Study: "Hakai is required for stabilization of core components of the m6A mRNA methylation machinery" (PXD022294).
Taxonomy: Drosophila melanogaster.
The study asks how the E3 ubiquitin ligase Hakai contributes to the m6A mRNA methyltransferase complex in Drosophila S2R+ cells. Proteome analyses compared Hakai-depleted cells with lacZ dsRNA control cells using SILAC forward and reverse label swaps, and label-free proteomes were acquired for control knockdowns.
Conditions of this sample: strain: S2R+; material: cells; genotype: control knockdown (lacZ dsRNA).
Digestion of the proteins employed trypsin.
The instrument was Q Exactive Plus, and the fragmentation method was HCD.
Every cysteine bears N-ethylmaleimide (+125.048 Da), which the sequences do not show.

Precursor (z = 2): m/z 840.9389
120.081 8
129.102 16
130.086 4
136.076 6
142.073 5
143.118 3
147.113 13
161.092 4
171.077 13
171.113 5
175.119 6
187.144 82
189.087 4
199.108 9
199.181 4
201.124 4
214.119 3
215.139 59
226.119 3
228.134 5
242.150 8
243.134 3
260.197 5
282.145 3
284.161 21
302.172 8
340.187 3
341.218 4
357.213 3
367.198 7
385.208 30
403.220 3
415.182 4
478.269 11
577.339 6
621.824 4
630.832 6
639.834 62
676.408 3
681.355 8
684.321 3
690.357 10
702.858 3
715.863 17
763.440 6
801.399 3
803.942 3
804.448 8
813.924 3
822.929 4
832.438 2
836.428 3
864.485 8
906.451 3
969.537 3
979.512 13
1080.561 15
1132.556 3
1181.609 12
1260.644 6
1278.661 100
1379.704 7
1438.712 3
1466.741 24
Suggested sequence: TLSTPTTDTSVVSMLK
Probability: 99%
Intensity explained: 80%
Bond coverage: 13 of 15
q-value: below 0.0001
Neutral mass: 1679.863 Da
Order taken from the database: T1-L2, S13-M14
Ions assigned:
120.081 8 ?
129.102 16 y1-18
130.086 4 y1-17
136.076 6 ?
142.073 5 ?
143.118 3 ?
147.113 13 y1
161.092 4 internal ST-28
171.077 13 internal ST-18
171.113 5 internal TP-28
175.119 6 ?
187.144 82 a2
189.087 4 internal ST
199.108 9 internal TP
199.181 4 ?
201.124 4 internal LS
214.119 3 ?
215.139 59 b2
226.119 3 ?
228.134 5 ?
242.150 8 ?
243.134 3 ?
260.197 5 y2
282.145 3 ?
284.161 21 b3-18
302.172 8 b3
340.187 3 ?
341.218 4 ?
357.213 3 ?
367.198 7 ?
385.208 30 b4-18
403.220 3 b4
415.182 4 internal PTTD
478.269 11 y4
577.339 6 y5
621.824 4 ?
630.832 6 y12-18(2+)
639.834 62 y12(2+)
676.408 3 y6
681.355 8 y13-18(2+)
684.321 3 ?
690.357 10 y13(2+)
702.858 3 ?
715.863 17 ?
763.440 6 y7
801.399 3 ?
803.942 3 ?
804.448 8 ?
813.924 3 ?
822.929 4 ?
832.438 2 ?
836.428 3 ?
864.485 8 y8
906.451 3 ?
969.537 3 ?
979.512 13 y9
1080.561 15 y10
1132.556 3 ?
1181.609 12 y11
1260.644 6 y12-18
1278.661 100 y12
1379.704 7 y13
1438.712 3 ?
1466.741 24 y14